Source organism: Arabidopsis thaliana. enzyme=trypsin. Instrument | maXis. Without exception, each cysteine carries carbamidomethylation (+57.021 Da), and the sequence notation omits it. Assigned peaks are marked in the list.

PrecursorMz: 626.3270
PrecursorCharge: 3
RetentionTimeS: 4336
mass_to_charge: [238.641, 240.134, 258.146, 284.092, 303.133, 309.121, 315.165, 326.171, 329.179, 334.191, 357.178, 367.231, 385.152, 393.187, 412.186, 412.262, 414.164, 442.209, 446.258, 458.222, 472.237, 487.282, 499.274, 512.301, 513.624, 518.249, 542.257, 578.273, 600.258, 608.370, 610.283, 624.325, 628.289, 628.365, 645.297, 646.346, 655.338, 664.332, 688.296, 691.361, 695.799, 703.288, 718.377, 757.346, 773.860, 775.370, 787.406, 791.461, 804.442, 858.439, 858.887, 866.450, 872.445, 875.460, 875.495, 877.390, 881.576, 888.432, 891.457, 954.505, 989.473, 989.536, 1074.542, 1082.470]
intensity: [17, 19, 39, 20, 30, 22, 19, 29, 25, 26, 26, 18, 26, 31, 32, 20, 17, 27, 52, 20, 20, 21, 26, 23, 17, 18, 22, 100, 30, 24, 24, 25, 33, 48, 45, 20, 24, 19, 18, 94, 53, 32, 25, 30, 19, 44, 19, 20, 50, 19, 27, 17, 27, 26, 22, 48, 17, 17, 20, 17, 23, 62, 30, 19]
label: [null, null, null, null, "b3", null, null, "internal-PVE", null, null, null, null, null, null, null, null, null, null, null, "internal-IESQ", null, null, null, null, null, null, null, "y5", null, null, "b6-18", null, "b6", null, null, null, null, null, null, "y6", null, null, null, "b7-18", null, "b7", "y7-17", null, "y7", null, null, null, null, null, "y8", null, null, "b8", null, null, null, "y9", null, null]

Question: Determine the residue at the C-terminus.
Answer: K (lysine).

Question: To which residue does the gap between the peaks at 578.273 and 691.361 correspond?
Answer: The two peaks differ by 113.088; this matches leucine or isoleucine (L/I), residue mass 113.084.

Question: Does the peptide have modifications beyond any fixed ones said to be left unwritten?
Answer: No, none to report.

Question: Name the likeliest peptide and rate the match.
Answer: SQSPVEFINALIESQSK [0.99]

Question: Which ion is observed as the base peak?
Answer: m/z 578.273, ion y5, the last 5 residues (ESQSK), charge 1+.

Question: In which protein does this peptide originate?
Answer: SWI/SNF complex component SNF12 homolog (At5g14170, Q9FMT4), residues 469 to 485.

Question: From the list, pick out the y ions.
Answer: y5, y6, y7, y8 and y9.

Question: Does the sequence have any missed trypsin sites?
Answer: No missed sites.